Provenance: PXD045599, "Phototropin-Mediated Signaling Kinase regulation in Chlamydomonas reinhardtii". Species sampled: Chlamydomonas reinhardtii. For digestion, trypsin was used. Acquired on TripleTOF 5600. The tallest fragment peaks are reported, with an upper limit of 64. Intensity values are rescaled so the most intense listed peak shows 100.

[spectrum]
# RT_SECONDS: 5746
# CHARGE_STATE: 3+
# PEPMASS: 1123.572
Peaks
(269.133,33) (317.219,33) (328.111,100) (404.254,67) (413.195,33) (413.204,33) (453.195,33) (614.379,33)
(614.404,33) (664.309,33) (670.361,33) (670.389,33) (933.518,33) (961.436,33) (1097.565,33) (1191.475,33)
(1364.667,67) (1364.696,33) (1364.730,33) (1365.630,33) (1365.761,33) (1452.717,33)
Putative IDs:
- KAGNWLPGSDAPAWLPDDLPGNYGFDPLSLGK	0.60
What each peak is: y4 (404.254); y3 (317.219); internal DPLS (413.204); y6 (614.379); b6 (670.361); y9 (933.518); b11 (1097.565); y13 (1364.696)